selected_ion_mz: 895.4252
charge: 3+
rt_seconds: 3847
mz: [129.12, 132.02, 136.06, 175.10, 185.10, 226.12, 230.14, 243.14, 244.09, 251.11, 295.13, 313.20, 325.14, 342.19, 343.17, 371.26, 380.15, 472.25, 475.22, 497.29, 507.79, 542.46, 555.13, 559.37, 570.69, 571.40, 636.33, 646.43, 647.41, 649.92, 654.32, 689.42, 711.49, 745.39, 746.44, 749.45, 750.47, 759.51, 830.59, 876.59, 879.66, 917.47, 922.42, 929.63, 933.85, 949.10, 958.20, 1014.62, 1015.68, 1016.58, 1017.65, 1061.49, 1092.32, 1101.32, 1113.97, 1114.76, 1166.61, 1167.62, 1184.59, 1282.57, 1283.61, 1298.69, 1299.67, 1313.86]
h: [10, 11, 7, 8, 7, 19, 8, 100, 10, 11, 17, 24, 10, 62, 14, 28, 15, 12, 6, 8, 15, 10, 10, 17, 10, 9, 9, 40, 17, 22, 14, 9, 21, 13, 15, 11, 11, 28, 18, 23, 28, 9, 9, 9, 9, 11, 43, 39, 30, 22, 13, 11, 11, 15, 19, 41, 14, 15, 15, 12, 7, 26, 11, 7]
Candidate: NQVPSQPSTSTFQTS[Phospho]PSALSSTPVR 65%; or NQVPSQPSTSTFQT[Phospho]SPSALSSTPVR 15%; or NQVPSQPSTS[Phospho]TFQTSPSALSSTPVR 10%
From protein: Nuclear receptor corepressor 1 (Ncor1, Q5RIM6) | Residues: 2085-2109 | Species: Mus musculus | Precursor neutral mass: 2683.254 Da
Ions assigned (top candidate): {"b2": 243.14, "b3": 342.19, "y21-H2O²⁺": 1114.76, "y6": 646.43, "y10": 1014.62, "y10+i": 1015.68, "y7": 759.51, "y3": 371.26, "b2-NH3": 226.12, "y8": 830.59, "y6+i": 647.41, "y5": 559.37, "y10²⁺": 507.79, "b6": 654.32, "y12": 1282.57, "y4": 472.25, "y9": 917.47, "b6-H2O": 636.33, "y1": 175.10, "y12+i": 1283.61}

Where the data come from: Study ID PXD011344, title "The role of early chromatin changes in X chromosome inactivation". The sample material stems from Mus musculus. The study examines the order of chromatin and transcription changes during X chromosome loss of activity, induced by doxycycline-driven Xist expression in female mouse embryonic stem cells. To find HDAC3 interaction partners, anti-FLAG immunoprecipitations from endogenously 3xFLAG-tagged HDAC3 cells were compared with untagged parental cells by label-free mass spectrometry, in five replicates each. The proteins were cleaved with trypsin. Instrument = Orbitrap Fusion; fragmentation = HCD. Fragments were measured at unit resolution, so match them within 0.5 m/z.